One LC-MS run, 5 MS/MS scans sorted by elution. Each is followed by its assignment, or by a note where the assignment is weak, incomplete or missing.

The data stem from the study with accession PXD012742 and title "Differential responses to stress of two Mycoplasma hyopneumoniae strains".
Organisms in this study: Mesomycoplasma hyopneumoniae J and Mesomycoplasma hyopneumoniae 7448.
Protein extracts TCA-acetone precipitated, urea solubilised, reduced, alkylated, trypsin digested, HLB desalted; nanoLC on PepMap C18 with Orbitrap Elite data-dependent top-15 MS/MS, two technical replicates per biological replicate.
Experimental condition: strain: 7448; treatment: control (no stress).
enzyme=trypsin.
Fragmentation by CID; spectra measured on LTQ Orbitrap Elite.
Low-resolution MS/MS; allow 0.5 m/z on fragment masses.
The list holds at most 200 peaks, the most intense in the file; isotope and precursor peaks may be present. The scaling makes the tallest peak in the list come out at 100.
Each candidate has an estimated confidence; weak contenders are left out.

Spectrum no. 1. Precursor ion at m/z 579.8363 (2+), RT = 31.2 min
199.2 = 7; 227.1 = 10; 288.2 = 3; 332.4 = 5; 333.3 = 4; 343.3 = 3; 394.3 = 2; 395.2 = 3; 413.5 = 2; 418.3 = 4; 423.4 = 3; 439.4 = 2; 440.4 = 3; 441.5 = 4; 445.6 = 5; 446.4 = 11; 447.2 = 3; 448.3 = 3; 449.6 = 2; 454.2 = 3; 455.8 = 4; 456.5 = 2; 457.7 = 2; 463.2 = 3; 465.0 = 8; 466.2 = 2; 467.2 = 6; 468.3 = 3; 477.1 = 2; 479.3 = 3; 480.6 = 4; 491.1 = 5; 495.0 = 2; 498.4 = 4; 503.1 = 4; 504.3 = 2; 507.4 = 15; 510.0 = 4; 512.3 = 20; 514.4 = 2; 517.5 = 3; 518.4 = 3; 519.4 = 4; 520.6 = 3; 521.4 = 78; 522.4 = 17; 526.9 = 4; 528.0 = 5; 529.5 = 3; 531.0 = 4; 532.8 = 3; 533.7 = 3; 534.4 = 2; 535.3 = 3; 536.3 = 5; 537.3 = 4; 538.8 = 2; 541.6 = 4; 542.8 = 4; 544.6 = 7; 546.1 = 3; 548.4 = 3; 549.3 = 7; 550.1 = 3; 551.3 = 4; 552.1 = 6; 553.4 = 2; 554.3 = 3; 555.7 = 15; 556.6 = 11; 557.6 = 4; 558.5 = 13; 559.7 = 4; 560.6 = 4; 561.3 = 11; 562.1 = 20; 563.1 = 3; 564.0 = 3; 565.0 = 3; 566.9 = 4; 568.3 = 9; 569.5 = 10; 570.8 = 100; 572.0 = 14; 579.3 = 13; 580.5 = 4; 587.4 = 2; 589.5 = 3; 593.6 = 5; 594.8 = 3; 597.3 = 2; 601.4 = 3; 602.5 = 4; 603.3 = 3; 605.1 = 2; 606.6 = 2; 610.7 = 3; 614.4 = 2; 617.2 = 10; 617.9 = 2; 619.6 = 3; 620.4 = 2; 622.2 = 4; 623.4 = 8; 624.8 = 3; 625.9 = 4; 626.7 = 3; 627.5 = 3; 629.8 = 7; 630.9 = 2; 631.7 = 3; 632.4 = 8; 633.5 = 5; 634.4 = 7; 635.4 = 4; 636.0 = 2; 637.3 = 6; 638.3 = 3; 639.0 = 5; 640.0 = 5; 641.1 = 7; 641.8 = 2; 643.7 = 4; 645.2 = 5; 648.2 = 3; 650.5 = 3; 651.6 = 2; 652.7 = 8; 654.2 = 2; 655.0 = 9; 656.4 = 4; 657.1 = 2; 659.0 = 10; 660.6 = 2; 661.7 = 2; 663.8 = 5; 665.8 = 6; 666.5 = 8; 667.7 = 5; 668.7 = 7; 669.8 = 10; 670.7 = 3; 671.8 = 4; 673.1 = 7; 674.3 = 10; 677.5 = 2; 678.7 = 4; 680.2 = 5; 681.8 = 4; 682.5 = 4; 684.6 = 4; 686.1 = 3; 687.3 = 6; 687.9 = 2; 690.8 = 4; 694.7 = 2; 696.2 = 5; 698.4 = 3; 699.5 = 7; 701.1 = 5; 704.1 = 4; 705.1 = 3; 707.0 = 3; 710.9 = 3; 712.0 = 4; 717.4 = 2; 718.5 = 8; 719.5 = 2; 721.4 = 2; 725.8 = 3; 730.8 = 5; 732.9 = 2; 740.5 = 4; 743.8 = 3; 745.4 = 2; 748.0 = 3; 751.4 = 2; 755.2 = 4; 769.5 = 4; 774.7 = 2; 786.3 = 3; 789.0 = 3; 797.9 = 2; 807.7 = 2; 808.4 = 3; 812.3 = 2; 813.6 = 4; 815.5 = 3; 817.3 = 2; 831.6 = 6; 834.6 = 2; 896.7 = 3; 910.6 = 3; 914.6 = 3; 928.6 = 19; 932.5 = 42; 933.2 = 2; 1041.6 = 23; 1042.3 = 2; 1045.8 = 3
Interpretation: ILTLKEDDLV
How sure: 0.90
Other possibilities: -
Molecular formula: C52H91N11O18; Precursor mass error: +3.2 ppm; Residues the ladder does not order: T3-L4, E6-D8
Assigned peaks:
- precursor-H2O 2+, 570.8
- b9 2+, 521.4
- y8, 932.5
- b9, 1041.6
- b8, 928.6
- b5, 569.5
- b2, 227.1
- y6, 718.5
- y6 iso1, 719.5

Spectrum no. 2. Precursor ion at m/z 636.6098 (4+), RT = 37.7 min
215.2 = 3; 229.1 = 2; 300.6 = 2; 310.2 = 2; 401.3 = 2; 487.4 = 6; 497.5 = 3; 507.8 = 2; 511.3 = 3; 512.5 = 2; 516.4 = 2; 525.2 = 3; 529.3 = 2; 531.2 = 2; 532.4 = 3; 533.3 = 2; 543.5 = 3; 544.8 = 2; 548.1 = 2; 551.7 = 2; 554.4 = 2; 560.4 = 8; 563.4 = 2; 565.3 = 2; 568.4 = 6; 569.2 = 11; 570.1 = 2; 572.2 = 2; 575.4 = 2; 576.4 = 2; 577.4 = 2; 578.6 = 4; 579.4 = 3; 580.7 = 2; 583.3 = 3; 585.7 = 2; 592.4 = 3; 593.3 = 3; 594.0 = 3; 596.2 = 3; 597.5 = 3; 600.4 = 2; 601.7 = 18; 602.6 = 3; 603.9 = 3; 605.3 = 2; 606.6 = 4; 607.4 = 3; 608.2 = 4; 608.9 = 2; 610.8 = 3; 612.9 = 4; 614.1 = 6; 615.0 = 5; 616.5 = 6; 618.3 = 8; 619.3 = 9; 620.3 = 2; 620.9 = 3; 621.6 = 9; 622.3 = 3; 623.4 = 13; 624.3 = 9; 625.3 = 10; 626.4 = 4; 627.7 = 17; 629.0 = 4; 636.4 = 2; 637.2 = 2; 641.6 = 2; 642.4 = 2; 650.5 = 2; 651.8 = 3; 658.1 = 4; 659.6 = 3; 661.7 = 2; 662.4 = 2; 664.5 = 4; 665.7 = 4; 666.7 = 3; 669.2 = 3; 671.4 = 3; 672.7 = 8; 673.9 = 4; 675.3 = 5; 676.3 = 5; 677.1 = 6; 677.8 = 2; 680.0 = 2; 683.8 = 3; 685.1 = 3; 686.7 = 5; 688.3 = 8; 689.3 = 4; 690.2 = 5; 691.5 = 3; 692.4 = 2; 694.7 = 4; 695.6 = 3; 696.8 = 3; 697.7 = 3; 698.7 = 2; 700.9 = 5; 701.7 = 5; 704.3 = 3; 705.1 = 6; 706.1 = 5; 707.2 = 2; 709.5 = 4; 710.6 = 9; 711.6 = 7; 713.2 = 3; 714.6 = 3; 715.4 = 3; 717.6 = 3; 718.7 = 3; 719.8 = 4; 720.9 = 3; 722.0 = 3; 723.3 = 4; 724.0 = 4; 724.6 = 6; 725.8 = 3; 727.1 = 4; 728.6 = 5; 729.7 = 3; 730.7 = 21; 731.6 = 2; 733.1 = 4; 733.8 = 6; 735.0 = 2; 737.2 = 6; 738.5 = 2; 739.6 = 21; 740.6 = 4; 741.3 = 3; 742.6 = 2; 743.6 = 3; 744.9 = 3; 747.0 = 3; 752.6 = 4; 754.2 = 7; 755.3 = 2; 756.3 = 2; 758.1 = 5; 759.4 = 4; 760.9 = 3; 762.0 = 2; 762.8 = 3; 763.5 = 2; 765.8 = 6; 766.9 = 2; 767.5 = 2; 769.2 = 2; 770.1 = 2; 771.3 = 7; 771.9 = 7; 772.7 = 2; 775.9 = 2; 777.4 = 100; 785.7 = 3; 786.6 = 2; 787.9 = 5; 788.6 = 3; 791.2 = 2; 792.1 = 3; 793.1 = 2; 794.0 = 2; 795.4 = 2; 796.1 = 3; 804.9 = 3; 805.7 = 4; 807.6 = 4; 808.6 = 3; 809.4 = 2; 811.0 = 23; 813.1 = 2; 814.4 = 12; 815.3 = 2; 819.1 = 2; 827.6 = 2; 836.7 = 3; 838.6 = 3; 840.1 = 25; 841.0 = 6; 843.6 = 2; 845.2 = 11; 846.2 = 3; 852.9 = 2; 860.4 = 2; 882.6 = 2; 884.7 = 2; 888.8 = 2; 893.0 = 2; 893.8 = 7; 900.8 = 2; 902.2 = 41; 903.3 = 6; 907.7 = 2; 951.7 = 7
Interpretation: LTLSNLVNNDPNYKIEDLKVIK
How sure: 0.90
Other possibilities: -
Molecular formula: C114H191N29O36; Precursor mass error: +3.7 ppm; Residues the ladder does not order: N5-V7, N9-D10, P11-E16, D17-K22
Assigned peaks:
- y20 3+, 777.4
- y15 2+, 902.2
- y21 3+, 811.0
- y19 3+, 739.6
- y12 2+, 730.7
- y15 3+, 601.7
- y14 2+, 845.2
- b6-NH3 or y10 2+, 625.3
- y18 3+, 710.6
- y6, 715.4
- b2, 215.2

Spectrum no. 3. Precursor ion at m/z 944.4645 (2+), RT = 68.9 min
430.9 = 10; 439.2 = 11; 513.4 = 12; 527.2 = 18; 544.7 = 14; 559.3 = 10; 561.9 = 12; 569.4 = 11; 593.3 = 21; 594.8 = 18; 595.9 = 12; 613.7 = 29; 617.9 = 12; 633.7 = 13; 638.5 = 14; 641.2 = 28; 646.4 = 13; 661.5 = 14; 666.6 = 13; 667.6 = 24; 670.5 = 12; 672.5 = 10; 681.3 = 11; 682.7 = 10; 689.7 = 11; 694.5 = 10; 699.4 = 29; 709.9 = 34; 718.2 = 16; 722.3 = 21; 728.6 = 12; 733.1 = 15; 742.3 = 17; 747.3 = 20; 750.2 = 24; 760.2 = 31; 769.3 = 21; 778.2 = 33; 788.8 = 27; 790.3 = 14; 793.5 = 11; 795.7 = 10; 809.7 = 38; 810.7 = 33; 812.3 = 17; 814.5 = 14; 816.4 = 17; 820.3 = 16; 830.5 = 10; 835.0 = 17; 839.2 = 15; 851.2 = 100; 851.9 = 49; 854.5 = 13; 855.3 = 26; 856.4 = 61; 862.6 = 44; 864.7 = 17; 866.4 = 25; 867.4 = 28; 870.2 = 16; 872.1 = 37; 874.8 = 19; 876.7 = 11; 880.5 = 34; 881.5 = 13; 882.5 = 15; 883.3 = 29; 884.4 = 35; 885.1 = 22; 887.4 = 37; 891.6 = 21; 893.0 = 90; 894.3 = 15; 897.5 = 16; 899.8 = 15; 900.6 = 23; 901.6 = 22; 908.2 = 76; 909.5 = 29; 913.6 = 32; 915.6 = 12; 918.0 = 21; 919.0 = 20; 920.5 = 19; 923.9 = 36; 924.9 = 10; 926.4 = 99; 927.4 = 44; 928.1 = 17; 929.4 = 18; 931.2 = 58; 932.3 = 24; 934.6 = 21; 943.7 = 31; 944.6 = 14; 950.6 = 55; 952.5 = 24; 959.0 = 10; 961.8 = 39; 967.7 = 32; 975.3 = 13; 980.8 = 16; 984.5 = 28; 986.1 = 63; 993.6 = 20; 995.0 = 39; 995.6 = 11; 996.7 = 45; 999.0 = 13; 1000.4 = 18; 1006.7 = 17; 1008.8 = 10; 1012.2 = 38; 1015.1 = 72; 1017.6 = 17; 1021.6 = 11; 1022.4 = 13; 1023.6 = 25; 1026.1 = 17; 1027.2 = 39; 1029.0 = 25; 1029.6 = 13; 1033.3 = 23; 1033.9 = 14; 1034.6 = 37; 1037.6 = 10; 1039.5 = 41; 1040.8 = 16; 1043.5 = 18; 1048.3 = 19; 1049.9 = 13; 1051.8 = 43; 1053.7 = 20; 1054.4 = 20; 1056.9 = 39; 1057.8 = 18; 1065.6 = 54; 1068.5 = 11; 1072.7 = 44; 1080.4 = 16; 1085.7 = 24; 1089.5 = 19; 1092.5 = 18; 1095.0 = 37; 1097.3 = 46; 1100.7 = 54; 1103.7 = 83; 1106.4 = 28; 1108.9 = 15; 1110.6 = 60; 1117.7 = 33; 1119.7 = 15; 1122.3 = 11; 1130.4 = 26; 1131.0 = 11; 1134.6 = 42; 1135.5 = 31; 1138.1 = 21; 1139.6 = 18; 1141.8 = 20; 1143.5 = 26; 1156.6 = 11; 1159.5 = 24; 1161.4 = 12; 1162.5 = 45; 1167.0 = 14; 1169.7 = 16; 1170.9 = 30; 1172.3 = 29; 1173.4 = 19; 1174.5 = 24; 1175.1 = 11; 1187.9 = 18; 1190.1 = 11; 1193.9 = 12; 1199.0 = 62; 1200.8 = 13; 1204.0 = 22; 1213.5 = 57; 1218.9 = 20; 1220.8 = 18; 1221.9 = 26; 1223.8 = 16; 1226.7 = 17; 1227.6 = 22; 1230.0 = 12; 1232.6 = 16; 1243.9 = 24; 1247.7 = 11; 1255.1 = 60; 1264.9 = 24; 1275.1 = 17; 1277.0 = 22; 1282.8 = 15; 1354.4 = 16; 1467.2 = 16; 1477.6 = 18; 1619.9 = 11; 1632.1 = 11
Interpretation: no confident match

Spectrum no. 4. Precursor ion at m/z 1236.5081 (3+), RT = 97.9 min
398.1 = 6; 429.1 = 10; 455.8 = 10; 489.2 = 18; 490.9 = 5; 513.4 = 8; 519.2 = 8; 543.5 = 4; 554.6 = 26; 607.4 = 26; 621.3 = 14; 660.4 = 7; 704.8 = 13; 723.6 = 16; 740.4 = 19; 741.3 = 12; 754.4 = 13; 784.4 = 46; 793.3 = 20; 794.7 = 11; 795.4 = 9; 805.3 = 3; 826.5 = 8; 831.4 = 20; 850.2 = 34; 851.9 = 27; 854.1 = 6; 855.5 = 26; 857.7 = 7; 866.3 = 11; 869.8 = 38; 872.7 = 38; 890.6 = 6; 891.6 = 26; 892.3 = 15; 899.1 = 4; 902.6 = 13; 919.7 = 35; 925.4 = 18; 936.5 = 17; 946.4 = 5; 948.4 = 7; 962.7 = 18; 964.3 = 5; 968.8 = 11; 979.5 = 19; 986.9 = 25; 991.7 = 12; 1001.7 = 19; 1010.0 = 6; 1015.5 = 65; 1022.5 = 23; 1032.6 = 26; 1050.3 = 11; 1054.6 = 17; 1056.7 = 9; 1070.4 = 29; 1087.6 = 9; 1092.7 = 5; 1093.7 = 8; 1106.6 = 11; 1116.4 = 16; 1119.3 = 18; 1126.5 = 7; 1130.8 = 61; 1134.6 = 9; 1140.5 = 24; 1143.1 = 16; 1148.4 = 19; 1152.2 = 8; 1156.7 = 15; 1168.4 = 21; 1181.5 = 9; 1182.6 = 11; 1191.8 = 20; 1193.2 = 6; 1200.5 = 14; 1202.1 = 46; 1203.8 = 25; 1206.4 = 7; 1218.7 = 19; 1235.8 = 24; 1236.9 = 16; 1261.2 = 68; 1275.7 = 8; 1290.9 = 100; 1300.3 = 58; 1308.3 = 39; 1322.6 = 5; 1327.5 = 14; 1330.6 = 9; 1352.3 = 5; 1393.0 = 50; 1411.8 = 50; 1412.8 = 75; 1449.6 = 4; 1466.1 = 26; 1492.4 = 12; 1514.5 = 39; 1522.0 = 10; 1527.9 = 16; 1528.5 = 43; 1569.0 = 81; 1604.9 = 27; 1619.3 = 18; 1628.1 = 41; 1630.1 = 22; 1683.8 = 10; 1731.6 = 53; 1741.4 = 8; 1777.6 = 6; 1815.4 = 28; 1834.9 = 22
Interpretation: unassigned

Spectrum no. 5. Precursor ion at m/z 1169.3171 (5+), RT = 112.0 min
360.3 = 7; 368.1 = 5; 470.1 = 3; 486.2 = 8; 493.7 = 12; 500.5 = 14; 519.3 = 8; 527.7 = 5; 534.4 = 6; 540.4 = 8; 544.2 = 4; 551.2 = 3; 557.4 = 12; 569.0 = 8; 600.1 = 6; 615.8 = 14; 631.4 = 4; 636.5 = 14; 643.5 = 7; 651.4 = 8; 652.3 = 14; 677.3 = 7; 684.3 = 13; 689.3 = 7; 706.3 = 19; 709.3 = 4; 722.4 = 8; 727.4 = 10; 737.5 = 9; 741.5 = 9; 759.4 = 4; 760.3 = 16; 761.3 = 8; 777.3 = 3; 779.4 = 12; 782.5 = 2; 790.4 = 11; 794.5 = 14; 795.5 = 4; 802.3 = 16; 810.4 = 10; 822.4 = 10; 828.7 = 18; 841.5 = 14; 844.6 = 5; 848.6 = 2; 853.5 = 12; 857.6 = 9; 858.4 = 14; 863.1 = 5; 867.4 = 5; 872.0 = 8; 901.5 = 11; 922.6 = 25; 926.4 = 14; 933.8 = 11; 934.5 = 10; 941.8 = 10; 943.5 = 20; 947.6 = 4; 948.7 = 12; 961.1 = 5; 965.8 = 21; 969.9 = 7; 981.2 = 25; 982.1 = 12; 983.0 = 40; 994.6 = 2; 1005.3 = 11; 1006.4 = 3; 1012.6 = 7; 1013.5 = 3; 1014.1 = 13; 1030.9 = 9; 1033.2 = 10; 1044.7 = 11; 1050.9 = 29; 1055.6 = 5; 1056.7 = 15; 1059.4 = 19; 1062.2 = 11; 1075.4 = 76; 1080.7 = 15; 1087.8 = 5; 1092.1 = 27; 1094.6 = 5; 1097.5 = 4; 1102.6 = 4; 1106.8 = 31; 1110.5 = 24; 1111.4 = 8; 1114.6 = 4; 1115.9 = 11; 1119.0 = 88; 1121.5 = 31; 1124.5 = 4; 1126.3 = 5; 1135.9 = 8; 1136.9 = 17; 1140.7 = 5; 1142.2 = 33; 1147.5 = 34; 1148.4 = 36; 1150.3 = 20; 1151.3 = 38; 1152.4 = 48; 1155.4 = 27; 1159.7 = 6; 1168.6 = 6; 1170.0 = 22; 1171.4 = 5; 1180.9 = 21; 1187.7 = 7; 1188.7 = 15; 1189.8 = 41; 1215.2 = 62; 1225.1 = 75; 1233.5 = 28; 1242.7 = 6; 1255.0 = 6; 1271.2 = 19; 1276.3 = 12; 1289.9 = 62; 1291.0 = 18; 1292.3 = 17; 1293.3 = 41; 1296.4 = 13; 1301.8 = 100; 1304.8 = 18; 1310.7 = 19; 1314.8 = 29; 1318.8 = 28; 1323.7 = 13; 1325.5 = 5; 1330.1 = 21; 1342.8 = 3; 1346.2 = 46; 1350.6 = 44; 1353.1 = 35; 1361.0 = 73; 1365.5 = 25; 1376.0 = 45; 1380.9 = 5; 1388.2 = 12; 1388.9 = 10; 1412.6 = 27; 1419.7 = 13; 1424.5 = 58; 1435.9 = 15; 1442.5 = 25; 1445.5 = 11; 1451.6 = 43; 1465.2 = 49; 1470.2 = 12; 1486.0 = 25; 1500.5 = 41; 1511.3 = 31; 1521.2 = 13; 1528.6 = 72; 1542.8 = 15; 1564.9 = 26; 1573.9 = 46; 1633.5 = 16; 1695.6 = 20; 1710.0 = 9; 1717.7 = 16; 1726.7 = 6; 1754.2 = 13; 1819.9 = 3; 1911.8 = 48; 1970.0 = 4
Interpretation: not identified